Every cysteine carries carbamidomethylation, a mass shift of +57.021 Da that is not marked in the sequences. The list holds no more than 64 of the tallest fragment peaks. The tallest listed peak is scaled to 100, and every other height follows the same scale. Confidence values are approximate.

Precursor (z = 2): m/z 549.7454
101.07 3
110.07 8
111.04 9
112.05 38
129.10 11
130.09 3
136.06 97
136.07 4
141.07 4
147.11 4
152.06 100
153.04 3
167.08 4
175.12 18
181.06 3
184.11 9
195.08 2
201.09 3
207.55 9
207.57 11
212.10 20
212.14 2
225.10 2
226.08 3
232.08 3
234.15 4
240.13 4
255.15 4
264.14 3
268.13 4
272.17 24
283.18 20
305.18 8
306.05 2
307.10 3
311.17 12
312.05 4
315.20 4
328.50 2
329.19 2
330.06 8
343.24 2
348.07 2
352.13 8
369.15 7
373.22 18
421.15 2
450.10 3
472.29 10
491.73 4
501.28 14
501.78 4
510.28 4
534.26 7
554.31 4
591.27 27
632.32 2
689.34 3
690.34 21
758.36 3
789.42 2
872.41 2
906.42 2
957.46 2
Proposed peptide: AS(ph)AVVGGGDASK
Assignment confidence: 99%
Molecular formula: C41H72N13O20P | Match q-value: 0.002 | Source protein: Na(+)/H(+) antiporter 2 (NCU00430, Q7RXS9) | Position in protein: 778-789 | Taxon: Neurospora crassa | Peptide ends: one end was not made by the enzyme | Residues whose order the peaks leave open: A1-V4, G7-D9
Identified fragments:
101.07 3 ?
110.07 8 ?
111.04 9 ?
112.05 38 ?
129.10 11 y1-18
130.09 3 y1-17
136.06 97 ?
136.07 4 ?
141.07 4 b2-98
147.11 4 y1
152.06 100 ?
153.04 3 ?
167.08 4 ?
175.12 18 ?
181.06 3 ?
184.11 9 ?
195.08 2 ?
201.09 3 ?
207.55 9 ?
207.57 11 ?
212.10 20 b3-98
212.14 2 ?
225.10 2 ?
226.08 3 ?
232.08 3 ?
234.15 4 y2
240.13 4 ?
255.15 4 ?
264.14 3 ?
268.13 4 ?
272.17 24 ?
283.18 20 ?
305.18 8 y3
306.05 2 ?
307.10 3 ?
311.17 12 b4-98
312.05 4 ?
315.20 4 ?
328.50 2 ?
329.19 2 ?
330.06 8 ?
343.24 2 ?
348.07 2 ?
352.13 8 ?
369.15 7 ?
373.22 18 ?
421.15 2 ?
450.10 3 ?
472.29 10 ?
491.73 4 ?
501.28 14 ?
501.78 4 ?
510.28 4 ?
534.26 7 y6
554.31 4 ?
591.27 27 y7
632.32 2 ?
689.34 3 ?
690.34 21 y8
758.36 3 ?
789.42 2 ?
872.41 2 ?
906.42 2 ?
957.46 2 ?

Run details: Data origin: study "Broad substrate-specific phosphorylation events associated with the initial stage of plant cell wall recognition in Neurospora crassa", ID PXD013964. The biological source of the sample is Neurospora crassa. Recorded for this sample: strain: FGSC 2489; genotype: wild type; medium: Vogel's salts, pre-grown on 2% sucrose; treatment: D-glucose; dose: 2 mM; time: 2 minute; extract: IMAC phosphopeptide enrichment. Protein digestion was performed with trypsin. The peptides were measured on Q Exactive.